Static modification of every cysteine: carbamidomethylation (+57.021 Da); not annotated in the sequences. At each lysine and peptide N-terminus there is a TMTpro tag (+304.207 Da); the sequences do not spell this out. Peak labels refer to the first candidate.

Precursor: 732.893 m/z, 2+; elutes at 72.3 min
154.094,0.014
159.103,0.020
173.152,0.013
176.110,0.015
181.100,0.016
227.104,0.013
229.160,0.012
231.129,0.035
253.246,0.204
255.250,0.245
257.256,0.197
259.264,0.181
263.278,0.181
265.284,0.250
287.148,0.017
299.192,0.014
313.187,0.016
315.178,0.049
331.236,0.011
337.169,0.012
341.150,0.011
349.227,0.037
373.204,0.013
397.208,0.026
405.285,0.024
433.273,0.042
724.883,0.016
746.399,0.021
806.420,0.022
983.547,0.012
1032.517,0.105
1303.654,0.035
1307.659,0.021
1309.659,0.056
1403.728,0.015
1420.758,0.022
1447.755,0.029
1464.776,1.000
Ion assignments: {"806.420": "y7+", "1032.517": "y9+", "433.273": "b1+", "746.399": "b4+", "405.285": "a1+", "1464.776": "precursor+"}
Putative peptide: QPESVVNTMR
How sure: likely, 70%
Other candidates: something else (unlikely, 30%)
Precursor neutral mass: 1463.771 Da

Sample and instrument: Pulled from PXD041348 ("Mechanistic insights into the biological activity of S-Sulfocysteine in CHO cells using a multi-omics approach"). Source organism: Cricetulus griseus. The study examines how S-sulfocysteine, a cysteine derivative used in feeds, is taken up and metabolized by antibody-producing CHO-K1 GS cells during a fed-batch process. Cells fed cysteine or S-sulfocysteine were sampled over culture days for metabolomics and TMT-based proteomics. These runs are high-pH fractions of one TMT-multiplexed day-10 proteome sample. The sample: run type: fraction series; strain: CHO-K1 GS; material: cells; extract: tryptic peptides, high pH reversed-phase fraction; fraction: fraction 2. Proteins were subjected to digestion with trypsin. Recorded on timsTOF Pro.